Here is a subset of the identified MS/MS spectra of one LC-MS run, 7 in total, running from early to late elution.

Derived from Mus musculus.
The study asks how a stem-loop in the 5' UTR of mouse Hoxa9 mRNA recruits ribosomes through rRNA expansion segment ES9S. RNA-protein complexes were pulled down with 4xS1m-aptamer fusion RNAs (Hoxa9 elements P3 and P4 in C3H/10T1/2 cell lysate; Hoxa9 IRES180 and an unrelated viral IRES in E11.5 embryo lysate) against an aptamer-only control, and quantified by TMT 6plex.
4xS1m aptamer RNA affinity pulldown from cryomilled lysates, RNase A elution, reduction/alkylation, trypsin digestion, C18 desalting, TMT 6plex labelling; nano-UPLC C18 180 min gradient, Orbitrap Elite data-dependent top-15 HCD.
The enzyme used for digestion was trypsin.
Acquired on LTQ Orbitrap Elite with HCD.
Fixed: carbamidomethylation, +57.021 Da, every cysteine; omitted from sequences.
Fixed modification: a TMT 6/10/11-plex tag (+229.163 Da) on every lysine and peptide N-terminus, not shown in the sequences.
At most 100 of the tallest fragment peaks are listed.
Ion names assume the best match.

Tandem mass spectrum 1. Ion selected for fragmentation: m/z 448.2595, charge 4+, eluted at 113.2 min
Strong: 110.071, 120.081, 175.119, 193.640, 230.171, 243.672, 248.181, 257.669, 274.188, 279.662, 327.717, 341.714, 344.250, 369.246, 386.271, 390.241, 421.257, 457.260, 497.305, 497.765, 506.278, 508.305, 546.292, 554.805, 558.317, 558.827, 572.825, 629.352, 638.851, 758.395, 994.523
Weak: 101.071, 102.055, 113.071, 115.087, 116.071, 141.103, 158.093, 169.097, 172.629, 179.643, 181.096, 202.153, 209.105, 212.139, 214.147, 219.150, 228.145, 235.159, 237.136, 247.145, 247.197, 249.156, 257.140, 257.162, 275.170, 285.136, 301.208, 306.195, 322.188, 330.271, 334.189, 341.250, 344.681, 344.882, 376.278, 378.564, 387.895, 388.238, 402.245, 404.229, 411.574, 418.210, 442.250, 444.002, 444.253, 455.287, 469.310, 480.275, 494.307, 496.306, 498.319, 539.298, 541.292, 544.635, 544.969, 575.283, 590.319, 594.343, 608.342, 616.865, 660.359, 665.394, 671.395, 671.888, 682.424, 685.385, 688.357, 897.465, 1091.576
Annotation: Q immonium at 101.071; E immonium at 102.055; H immonium at 110.071; F immonium at 120.081; internal PA-28 at 141.103; y_1-17 at 158.093; internal PA at 169.097; y_1 at 175.119; b_1^2 at 193.640; internal AH at 209.105; internal FV-28 at 219.150; cleaved tag at 230.171; internal FV at 247.145; b_2-17^2 at 249.156; internal HF-28 at 257.140; y_2-17 at 257.162; b_2^2 at 257.669; y_2 at 274.188; y_4^2 at 279.662; internal HF at 285.136; b_3^2 at 306.195; b_4^2 at 341.714; b_7^3 at 344.882; b_1 at 386.271; b_8^3 at 387.895; b_5^2 at 390.241; y_3-17 at 404.229; b_9^3 at 411.574; y_3 at 421.257; prec-17^4 at 444.002; prec-17^4 M+1 at 444.253; b_10^3 at 457.260; b_2-17 at 497.305; y_8-17^2 at 497.765; y_8^2 at 506.278; b_7-17^2 at 508.305; y_4-17 at 541.292; y_9-17^2 at 546.292; y_9^2 at 554.805; y_4 at 558.317; b_8-17^2 at 572.825; y_10^2 at 590.319; b_9-17^2 at 608.342; y_5 at 629.352; y_11^2 at 638.851; b_4-17 at 665.394; b_4 at 682.424; b_10^2 at 685.385; internal PPREAH at 688.357; y_6 at 758.395; y_7-17 at 897.465; y_8-17 at 994.523; y_9-17 at 1091.576
Sequences that fit:
#1 RQPAPPREAHFVR [confident, 99%]
Mods: only the fixed ones; Molecular formula: C77[13C]4H129N26[15N]O19; Mass error: +1.5 ppm; Share of listed intensity explained: 71%; Cleavages seen: 11 of 12; Protein: Large ribosomal subunit protein eL21 (Rpl21, O09167); Protein positions: 130-142

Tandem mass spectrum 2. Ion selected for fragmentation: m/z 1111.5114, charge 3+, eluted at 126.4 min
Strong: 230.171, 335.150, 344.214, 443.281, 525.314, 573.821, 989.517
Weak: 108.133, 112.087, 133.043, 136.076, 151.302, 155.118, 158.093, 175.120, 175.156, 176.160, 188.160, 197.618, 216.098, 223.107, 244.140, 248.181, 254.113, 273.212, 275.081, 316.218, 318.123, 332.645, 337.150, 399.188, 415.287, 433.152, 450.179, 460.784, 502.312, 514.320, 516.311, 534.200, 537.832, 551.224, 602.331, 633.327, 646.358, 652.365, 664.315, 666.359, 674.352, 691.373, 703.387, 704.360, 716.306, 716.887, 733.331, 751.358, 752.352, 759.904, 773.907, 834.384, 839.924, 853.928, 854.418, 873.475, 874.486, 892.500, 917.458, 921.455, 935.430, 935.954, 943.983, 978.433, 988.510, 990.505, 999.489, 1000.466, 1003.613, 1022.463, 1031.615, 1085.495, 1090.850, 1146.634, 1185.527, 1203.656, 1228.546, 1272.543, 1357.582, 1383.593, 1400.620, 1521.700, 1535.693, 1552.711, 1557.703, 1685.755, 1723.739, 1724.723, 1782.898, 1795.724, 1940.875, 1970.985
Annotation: R-17 immonium at 112.087; C(cam) immonium at 133.043; Y immonium at 136.076; y_1-17 at 158.093; y_1 at 175.120; cleaved tag at 230.171; a_1 at 316.218; y_2-17 at 318.123; y_2 at 335.150; b_1 at 344.214; a_2 at 415.287; y_3-17 at 433.152; b_2 at 443.281; y_3 at 450.179; b_3 at 514.320; b_5^2 at 516.311; y_4-17 at 534.200; y_4 at 551.224; a_4 at 646.358; y_5 at 664.315; b_4 at 674.352; y_6-18 at 733.331; y_7-64 at 834.384; y_8-64 at 935.430; a_5 at 1003.613; y_9-64 at 1022.463; b_5 at 1031.615; y_10-64 at 1185.527; y_12-64 at 1400.620
Sequences that fit:
#1 NVACKNGQTNCYQSYSTM[Oxidation]SITDCR [probable, 90%]
Mods: oxidation on M18; Molecular formula: C129[13C]8H220N38[15N]2O48S4; Mass error: +0.8 ppm; Share of listed intensity explained: 50%; Cleavages seen: 10 of 23; Protein: Ribonuclease pancreatic (RNASE1, P61823); Protein positions: 88-111

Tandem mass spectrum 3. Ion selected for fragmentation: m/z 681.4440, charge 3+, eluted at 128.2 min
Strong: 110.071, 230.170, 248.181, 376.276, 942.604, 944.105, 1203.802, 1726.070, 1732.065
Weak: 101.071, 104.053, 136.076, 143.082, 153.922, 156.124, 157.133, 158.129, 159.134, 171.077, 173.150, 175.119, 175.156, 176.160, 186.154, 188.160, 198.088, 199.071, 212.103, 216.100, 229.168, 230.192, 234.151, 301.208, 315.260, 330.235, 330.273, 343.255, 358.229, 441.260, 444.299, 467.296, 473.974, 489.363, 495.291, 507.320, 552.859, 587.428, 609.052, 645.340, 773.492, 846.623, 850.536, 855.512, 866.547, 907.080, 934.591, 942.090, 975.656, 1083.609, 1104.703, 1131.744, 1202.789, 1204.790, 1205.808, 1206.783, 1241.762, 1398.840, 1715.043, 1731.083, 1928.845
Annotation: H immonium at 110.071; cleaved tag at 230.170; a_1 at 315.260; b_1 at 343.255; y_1 at 376.276; b_2 at 444.299; y_2 at 489.363; y_5^2 at 552.859; y_3 at 846.623; y_8^2 at 850.536; y_4 at 975.656; y_5 at 1104.703; y_6 at 1241.762
Sequences that fit:
#1 LTKHEEKLK [probable, 90%]
Mods: only the fixed ones; Molecular formula: C82[13C]16H168N18[15N]4O23; Mass error: +1.5 ppm; Share of listed intensity explained: 28%; Cleavages seen: 8 of 8; Protein: Large ribosomal subunit protein uL29 (Rpl35, Q6ZWV7); Protein positions: 95-103

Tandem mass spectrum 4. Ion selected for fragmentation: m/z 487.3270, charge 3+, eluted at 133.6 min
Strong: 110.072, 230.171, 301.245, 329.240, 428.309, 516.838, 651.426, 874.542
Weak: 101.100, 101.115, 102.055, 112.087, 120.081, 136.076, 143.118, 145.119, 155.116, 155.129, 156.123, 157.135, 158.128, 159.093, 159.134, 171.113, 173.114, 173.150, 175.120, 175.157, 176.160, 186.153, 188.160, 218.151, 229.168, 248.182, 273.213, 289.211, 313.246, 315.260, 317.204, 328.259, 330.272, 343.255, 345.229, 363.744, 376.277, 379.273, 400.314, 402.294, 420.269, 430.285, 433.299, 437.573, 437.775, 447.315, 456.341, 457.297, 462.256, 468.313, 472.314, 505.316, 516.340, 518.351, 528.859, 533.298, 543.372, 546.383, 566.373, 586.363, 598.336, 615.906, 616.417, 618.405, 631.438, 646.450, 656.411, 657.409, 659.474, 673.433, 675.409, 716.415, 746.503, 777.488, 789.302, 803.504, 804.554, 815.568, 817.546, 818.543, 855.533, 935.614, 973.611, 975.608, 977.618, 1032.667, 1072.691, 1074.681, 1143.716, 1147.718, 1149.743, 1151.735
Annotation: cleaved tag at 230.171; a_1 at 301.245; b_1 at 329.240; y_1 at 376.277; a_2 at 400.314; b_2 at 428.309; y_2-17 at 430.285; y_2 at 447.315; y_4^2 at 468.313; y_5^2 at 516.838; y_6^2 at 566.373; internal PMK at 586.363; y_4 at 935.614; y_5 at 1032.667
Sequences that fit:
#1 VVPMKAK [confident, 99%]
Mods: only the fixed ones; Molecular formula: C59[13C]12H125N12[15N]3O14S; Mass error: +1.8 ppm; Share of listed intensity explained: 47%; Cleavages seen: 5 of 6; Protein: Nucleolin (Ncl, P09405); Protein positions: 231-237

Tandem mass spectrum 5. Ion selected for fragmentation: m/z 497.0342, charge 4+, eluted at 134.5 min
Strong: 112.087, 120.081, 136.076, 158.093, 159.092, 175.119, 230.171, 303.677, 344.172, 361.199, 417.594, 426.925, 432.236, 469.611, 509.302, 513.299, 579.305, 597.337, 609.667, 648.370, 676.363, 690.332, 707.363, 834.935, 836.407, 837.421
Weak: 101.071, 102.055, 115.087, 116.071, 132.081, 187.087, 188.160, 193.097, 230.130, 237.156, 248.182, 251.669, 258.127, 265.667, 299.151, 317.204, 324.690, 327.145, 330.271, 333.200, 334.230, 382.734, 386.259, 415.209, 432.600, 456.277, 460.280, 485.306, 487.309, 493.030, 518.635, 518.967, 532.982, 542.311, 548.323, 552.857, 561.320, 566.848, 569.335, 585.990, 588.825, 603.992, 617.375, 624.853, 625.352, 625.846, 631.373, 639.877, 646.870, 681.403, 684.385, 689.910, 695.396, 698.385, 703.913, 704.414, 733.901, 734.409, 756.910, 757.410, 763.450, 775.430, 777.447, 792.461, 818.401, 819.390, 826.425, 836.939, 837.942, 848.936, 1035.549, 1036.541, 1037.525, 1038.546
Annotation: Q immonium at 101.071; E immonium at 102.055; R-17 immonium at 112.087; F immonium at 120.081; Y immonium at 136.076; y_1-17 at 158.093; W immonium at 159.092; y_1 at 175.119; cleaved tag at 230.171; b_2^2 at 237.156; b_3^2 at 265.667; b_1 at 317.204; y_2-17 at 344.172; y_2 at 361.199; y_3-17 at 415.209; b_7^3 at 426.925; y_3 at 432.236; b_2-17 at 456.277; b_8^3 at 469.611; internal KE at 487.309; b_3-17 at 513.299; b_9^3 at 518.635; b_9^3 M+1 at 518.967; b_10^3 at 542.311; b_6-17^2 at 566.848; y_4 at 579.305; y_7-17^2 at 588.825; y_7^2 at 597.337; b_7-17^2 at 631.373; b_7^2 at 639.877; y_8^2 at 646.870; b_4-17 at 676.363; y_5-17 at 690.332; b_8-17^2 at 695.396; b_8^2 at 703.913; b_8^2 M+1 at 704.414; y_5 at 707.363; y_10^2 at 756.910; y_10^2 M+1 at 757.410; b_5-17 at 775.430; b_9^2 at 777.447; b_5 at 792.461; y_6-18 at 818.401; y_6 at 836.407
Sequences that fit:
#1 SRGYVKEQFAWR [confident, 99%]
Mods: only the fixed ones; Molecular formula: C86[13C]8H143N23[15N]2O22; Mass error: +1.4 ppm; Share of listed intensity explained: 63%; Cleavages seen: 11 of 11

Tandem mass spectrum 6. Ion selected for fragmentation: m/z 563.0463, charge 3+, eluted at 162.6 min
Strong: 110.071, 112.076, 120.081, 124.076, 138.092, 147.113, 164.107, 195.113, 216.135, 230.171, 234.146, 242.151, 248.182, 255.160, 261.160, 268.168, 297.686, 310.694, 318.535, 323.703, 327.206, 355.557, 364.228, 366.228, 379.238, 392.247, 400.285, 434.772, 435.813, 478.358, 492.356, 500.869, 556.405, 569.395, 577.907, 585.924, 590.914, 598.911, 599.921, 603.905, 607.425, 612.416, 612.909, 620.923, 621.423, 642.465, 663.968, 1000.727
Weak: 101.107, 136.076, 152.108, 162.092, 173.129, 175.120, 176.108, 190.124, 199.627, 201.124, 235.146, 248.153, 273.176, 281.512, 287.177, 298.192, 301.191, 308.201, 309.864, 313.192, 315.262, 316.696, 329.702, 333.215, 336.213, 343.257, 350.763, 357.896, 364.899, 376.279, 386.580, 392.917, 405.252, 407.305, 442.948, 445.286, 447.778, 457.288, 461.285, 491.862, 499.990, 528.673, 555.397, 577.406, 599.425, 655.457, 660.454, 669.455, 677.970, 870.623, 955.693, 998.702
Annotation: y_1 at 175.120; cleaved tag at 230.171; a_1 at 315.262; b_1 at 343.257; b_2^2 at 350.763; b_3^2 at 407.305; b_4^2 at 435.813; b_4 at 870.623
Sequences that fit:
#1 LKLGVKDAR [probable, 90%]
Mods: only the fixed ones; Molecular formula: C68[13C]12H142N17[15N]3O18; Mass error: +2.7 ppm; Share of listed intensity explained: 10%; Cleavages seen: 5 of 8; Protein: Polymerase delta-interacting protein 3 (Poldip3, Q8BG81); Protein positions: 67-75

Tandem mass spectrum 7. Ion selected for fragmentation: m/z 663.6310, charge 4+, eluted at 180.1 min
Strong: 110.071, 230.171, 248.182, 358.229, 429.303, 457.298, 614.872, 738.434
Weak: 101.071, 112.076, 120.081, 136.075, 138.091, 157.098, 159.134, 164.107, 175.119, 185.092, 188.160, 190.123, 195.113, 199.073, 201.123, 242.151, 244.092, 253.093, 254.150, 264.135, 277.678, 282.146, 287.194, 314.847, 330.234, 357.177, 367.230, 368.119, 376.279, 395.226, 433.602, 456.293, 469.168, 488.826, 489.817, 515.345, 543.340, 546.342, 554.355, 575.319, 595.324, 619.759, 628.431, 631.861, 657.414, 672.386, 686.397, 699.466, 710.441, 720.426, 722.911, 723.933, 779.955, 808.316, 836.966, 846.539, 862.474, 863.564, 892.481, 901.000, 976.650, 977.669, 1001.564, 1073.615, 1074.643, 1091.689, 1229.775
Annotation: Q immonium at 101.071; H immonium at 110.071; F immonium at 120.081; internal PS-28 at 157.098; y_1 at 175.119; internal PS at 185.092; internal PP at 195.113; internal SI at 201.123; cleaved tag at 230.171; internal IQ at 242.151; internal QD at 244.092; internal DH at 253.093; internal PPS-18 at 264.135; internal PPS at 282.146; b_1 at 287.194; a_2 at 330.234; internal IQD at 357.177; b_2 at 358.229; internal DHD at 368.119; internal PPSI at 395.226; a_3 at 429.303; b_3 at 457.298; internal TDHD at 469.168; y_6^2 at 488.826; y_2-17 at 515.345; y_7^2 at 546.342; b_4 at 554.355; y_8^2 at 614.872; y_3-17 at 628.431; y_9^2 at 672.386; y_4-17 at 699.466; a_6 at 710.441; b_6-18 at 720.426; y_10^2 at 722.911; b_6 at 738.434; y_12^2 at 836.966; y_5-17 at 846.539; y_5 at 863.564; y_13-17^2 at 892.481; y_13^2 at 901.000; y_6 at 976.650; y_7-17 at 1074.643; y_7 at 1091.689
Sequences that fit:
#1 GAVPPSIQDLTDHDLFAIKR [confident, 99%]
Mods: only the fixed ones; Molecular formula: C114[13C]8H197N29[15N]2O34; Mass error: +3.8 ppm; Share of listed intensity explained: 76%; Cleavages seen: 14 of 19; Protein: Splicing factor, arginine/serine-rich 19 (Scaf1, Q5U4C3); Protein positions: 641-660